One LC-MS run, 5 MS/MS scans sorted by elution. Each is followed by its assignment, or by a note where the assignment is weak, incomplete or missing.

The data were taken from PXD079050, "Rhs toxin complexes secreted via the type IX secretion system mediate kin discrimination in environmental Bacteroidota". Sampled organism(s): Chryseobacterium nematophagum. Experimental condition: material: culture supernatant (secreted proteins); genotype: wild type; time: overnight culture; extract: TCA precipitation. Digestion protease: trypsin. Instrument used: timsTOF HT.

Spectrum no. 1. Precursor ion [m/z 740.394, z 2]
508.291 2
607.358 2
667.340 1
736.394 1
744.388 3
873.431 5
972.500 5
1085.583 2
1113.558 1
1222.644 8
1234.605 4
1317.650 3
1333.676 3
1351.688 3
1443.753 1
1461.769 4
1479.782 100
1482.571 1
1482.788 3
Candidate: KEHLVEAT[Dehydrated]NTEVK
Match probability: 35%
Other possibilities: KEHLVEATNT[Dehydrated]EVK (prob. 35%); KEHLVEATNTE[Dehydrated]VK (prob. 15%)
These differ only in where the modification sits.
Annotated peaks for the leading candidate: 508.291 -> b(4); 607.358 -> b(5); 667.340 -> b(12)^2; 736.394 -> b(6); 744.388 -> y(7); 873.431 -> y(8); 972.500 -> y(9); 1085.583 -> y(10); 1222.644 -> y(11); 1234.605 -> b(11); 1333.676 -> b(12); 1351.688 -> y(12); 1479.782 -> precursor

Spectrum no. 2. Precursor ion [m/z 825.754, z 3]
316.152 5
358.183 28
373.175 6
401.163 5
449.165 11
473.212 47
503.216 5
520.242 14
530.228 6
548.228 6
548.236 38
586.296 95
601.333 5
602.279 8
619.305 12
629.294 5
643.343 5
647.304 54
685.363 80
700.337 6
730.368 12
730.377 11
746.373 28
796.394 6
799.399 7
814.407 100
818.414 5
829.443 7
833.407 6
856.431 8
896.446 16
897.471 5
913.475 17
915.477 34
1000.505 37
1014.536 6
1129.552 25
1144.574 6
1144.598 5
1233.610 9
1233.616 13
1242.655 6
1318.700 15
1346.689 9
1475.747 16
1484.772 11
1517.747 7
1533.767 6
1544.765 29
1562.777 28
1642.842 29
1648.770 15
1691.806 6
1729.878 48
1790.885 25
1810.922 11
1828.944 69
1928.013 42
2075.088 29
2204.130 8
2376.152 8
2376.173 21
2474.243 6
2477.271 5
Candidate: VGDEFVVSSAKNIESVEVIDGS[Dehydrated]GR
Match probability: 80%
Annotated peaks: 316.152 -> internal ESV; 358.183 -> y(4); 373.175 -> a(4); 401.163 -> b(4); 449.165 -> internal GDEF; 473.212 -> y(5); 520.242 -> a(5); 530.228 -> b(5)-H2O; 548.236 -> b(5); 586.296 -> y(6); 629.294 -> b(6)-H2O; 647.304 -> b(6); 685.363 -> y(7); 746.373 -> b(7); 796.394 -> y(8)-H2O; 814.407 -> y(8); 833.407 -> b(8); 856.431 -> y(17)-H2O^2; 896.446 -> y(9)-NH3; 913.475 -> y(9); 1000.505 -> y(10); 1129.552 -> y(11); 1233.610 -> b(12); 1318.700 -> a(13); 1346.689 -> b(13); 1475.747 -> b(14); 1484.772 -> y(14); 1544.765 -> b(15)-H2O; 1562.777 -> b(15); 1642.842 -> y(16); 1729.878 -> y(17); 1790.885 -> b(17); 1810.922 -> y(18)-H2O; 1828.944 -> y(18); 1928.013 -> y(19); 2075.088 -> y(20); 2204.130 -> y(21); 2376.173 -> y(23)

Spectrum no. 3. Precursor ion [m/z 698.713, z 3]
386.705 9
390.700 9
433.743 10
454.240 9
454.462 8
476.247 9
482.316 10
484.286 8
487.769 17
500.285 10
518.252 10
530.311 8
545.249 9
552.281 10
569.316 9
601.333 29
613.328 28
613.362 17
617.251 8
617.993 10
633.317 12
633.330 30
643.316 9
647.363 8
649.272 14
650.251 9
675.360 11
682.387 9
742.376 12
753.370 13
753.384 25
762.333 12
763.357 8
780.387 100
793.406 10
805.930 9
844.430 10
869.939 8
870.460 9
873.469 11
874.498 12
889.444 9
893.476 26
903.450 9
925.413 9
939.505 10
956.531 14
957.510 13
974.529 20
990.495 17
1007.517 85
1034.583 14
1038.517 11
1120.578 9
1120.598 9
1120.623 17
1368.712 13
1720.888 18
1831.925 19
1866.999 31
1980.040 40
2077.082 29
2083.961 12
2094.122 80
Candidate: INKQELFTINIFDQ[Deamidated]NKK
Match probability: 60%
Other possibilities: INKQELFTINIFDQN[Deamidated]KK (prob. 30%)
These differ only in where the modification sits.
Annotated peaks for the leading candidate: 390.700 -> y(6)^2; 476.247 -> internal FTIN; 484.286 -> b(4); 487.769 -> b(8)^2; 500.285 -> y(4)-H2O; 552.281 -> y(9)-NH3^2; 601.333 -> b(10)^2; 613.328 -> b(5); 633.317 -> y(5); 763.357 -> y(6)-NH3; 780.387 -> y(6); 805.930 -> y(13)^2; 844.430 -> b(14)-H2O^2; 869.939 -> y(14)^2; 873.469 -> b(7); 893.476 -> y(7); 956.531 -> b(8)-H2O; 957.510 -> b(8)-NH3; 974.529 -> b(8); 990.495 -> y(8)-NH3; 1007.517 -> y(8); 1120.598 -> y(9); 1368.712 -> y(11); 1720.888 -> y(14)-H2O; 1866.999 -> y(15); 2094.122 -> precursor

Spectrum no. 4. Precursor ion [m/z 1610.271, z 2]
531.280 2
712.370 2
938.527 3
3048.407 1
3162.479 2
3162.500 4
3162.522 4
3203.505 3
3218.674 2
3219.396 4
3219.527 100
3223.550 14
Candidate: VQNALGEIIN[Deamidated]GYYDSGTNFPANYSVDIQR
Match probability: 30%
Other possibilities: VQNALGEIINGYYDSGTN[Deamidated]FPANYSVDIQR (prob. 5%); VQNALGEIINGYYDSGTNFPAN[Deamidated]YSVDIQR (prob. 5%); VQNALGEIINGYYDSGTNFPANYSVDIQR with an M+1 precursor (prob. 5%)
Annotated peaks for the leading candidate: 531.280 -> y(4); 712.370 -> b(7); 938.527 -> b(9); 3219.527 -> precursor

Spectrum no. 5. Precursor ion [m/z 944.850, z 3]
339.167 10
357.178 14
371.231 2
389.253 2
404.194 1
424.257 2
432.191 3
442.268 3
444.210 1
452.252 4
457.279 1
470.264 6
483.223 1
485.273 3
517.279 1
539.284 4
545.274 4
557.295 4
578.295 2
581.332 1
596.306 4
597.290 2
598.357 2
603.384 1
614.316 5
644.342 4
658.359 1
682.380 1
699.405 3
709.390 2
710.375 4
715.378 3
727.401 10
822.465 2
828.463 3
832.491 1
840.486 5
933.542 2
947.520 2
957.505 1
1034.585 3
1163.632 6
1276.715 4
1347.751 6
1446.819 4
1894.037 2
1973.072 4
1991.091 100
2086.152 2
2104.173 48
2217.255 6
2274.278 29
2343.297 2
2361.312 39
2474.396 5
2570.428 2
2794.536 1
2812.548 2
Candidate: EINLSGIIPGN[Deamidated]YIVAIETTTQTINKK with an M+1 precursor
Match probability: 80%
Annotated peaks: 339.167 -> b(3)-H2O; 357.178 -> b(3); 371.231 -> internal LSGI; 389.253 -> y(3); 442.268 -> a(4); 452.252 -> b(4)-H2O; 457.279 -> internal TINK; 470.264 -> b(4); 539.284 -> b(5)-H2O; 557.295 -> b(5); 596.306 -> b(6)-H2O; 597.290 -> b(6)-NH3; 603.384 -> y(5); 614.316 -> b(6); 699.405 -> a(7); 709.390 -> b(7)-H2O; 710.375 -> b(7)-NH3; 727.401 -> b(7); 832.491 -> y(7); 840.486 -> b(8); 933.542 -> y(8); 1034.585 -> y(9); 1163.632 -> y(10); 1276.715 -> y(11); 1347.751 -> y(12); 1446.819 -> y(13)